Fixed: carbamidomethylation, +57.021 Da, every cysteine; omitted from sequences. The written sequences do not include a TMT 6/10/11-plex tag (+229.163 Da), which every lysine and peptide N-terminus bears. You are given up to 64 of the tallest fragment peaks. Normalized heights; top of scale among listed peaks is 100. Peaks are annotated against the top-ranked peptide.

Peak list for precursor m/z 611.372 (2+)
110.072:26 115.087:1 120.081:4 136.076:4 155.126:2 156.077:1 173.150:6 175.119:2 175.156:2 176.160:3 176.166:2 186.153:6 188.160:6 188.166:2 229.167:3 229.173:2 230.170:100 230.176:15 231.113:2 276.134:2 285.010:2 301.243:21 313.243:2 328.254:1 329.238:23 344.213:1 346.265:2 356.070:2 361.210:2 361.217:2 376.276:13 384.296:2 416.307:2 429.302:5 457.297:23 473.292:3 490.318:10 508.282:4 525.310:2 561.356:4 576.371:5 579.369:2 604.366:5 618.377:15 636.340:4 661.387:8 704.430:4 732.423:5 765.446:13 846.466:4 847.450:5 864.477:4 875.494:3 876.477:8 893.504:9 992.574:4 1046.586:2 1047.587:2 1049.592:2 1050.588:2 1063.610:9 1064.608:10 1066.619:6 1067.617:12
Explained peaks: y1 +K (376.276) | y2 +N (490.318) | y3 +A (561.356) | y4 +G (618.377) | y5 +F (765.446) | y6 +Q (893.504) | b1 +V (329.238) | b2 +Q (457.297) | b3 +F (604.366) | b4 +G (661.387) | b5 +A (732.423) | b6 +N (846.466) | y2-17 (473.292) | y6-17 (876.477) | a1 (301.243) | a2 (429.302) | a3 (576.371) | a5 (704.430) | int FGA (276.134) | immonium F (120.081) | cleaved tag (230.170)
Best match: VQFGANK
Chance of being right: 0.99
Other candidates: none close
PTMs: only the fixed ones | Chemical formula: C50[13C]8H94N12[15N]2O14 | Theoretical neutral mass: 1220.7283 Da | Backbone bonds with an ion: 6 of 6 | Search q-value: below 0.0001 | Neutral mass: 1220.729 Da

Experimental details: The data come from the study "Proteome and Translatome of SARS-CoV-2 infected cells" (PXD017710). Sample source (organism): Homo sapiens. Experimental condition: run type: fraction series; material: cells; fraction: 7. The digestion used trypsin. Instrument: Q Exactive HF, HCD.